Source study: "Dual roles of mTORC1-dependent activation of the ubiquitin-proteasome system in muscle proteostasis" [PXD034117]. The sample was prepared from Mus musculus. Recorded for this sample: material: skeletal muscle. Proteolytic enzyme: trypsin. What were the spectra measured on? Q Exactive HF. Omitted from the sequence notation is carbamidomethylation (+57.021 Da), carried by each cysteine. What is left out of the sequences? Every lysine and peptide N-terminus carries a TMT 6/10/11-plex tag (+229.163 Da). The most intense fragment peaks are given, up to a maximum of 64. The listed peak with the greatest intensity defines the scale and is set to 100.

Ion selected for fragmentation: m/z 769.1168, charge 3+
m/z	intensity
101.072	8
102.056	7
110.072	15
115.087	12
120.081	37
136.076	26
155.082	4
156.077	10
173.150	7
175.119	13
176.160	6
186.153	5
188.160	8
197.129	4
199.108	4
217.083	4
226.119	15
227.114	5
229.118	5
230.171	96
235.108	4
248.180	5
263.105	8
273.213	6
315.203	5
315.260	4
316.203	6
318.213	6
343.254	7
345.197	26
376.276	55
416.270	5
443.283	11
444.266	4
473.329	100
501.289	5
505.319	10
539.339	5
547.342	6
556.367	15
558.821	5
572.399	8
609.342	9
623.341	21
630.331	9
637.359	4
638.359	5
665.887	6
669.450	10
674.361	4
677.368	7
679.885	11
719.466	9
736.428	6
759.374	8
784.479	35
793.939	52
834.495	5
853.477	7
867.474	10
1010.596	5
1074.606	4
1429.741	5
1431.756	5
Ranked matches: {"DVGEEKELLDFVPK": "99%"}
Mods: only the fixed ones | Formula: C97[13C]12H176N19[15N]3O31 | Intensity explained: 60% | Bond coverage: 13 of 13 | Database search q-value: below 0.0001 | Protein: Ankyrin-1 (Ank1, Q02357) | Precursor neutral mass: 2304.329 Da | Order taken from the database: none
Peak identities: 102.056 immonium E; 120.081 immonium F; 197.129 int. VP; 229.118 int. LD; 230.171 intact tag; 235.108 int. DF-CO; 263.105 int. DF; 345.197 b(1); 376.276 y(1); 416.270 a(2); 444.266 b(2); 473.329 y(2); 501.289 b(3); 558.821 b(6) 2+; 572.399 y(3); 623.341 b(7) 2+; 630.331 b(4); 679.885 b(8) 2+; 719.466 y(4); 736.428 b(9) 2+; 759.374 b(5); 793.939 b(10) 2+; 834.495 y(5); 867.474 b(11) 2+